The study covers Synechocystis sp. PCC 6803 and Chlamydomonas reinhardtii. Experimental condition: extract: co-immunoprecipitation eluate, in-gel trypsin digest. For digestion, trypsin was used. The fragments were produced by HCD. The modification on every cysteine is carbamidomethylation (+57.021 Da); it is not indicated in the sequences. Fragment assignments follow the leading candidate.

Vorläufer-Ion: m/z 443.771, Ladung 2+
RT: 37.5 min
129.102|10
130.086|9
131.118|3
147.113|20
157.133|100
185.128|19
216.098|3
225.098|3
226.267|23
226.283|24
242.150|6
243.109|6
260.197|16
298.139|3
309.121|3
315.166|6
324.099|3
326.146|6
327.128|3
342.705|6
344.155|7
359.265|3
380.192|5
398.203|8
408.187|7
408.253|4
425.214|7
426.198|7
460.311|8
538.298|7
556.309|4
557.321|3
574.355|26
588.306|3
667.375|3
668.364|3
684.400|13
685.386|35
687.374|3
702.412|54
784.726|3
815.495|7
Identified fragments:
- 147.113: y1 +K
- 260.197: y2 +L
- 359.265: y3 +V
- 460.311: y4 +T
- 574.355: y5 +N
- 702.412: y6 +Q
- 815.495: y7 +L
- 408.253: y7++
- 185.128: b2 +AL
- 129.102: y1-H2O
- 130.086: y1-NH3
- 557.321: y5-NH3
- 684.400: y6-H2O
- 685.386: y6-NH3
- 342.705: y6-H2O++
- 157.133: a2
- 216.098: int NT
- 242.150: int LQ
- 243.109: int QN
- 315.166: int NTV
- 326.146: int QNT-H2O
- 344.155: int QNT
Shortlist:
  ALQNTVLK: 99%
PTMs: none
Monoisotopic mass: 885.5284 Da
Share of listed intensity explained: 75%
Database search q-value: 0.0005
Species: Chlamydomonas reinhardtii
Observed mass: 885.527 Da
Order not fixed by the main ion series: none